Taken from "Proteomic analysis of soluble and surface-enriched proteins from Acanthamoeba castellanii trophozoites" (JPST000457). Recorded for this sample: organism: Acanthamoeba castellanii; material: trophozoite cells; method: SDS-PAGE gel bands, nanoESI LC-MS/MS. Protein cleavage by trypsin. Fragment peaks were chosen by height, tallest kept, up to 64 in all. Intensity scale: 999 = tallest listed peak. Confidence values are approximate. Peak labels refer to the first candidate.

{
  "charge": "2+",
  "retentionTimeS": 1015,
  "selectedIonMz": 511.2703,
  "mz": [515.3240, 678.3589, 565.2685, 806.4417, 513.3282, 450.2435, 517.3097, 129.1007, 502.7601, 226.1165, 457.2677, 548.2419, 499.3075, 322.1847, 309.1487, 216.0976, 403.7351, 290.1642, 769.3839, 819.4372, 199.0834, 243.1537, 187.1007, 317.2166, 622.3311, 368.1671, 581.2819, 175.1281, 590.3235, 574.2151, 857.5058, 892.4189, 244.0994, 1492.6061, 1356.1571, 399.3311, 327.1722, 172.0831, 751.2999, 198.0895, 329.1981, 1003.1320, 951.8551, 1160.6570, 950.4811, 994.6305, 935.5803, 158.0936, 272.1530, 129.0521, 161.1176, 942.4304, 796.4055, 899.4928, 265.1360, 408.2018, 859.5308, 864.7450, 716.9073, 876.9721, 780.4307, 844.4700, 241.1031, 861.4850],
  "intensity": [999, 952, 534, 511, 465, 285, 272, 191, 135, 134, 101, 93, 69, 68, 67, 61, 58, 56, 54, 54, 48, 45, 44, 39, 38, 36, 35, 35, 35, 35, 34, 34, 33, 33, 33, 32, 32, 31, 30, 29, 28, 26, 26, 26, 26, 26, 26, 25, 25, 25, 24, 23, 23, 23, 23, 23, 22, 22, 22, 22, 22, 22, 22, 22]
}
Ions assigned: y2 at 322.1847 | y3 at 450.2435 | y4 at 565.2685 | y5 at 678.3589 | y6 at 806.4417 | y6++ at 403.7351 | b2 at 216.0976 | b4 at 457.2677 | y1-NH3 at 158.0936 | y4-NH3 at 548.2419 | b2-H2O at 198.0895 | b3-NH3 at 327.1722 | parent-NH3++ at 502.7601
Proposed peptide: TNKLDQFR (98%)
Modified residues: none | Theoretical neutral mass: 1020.5352 Da | Precursor mass error: -9.0 ppm | Explained intensity: 45% | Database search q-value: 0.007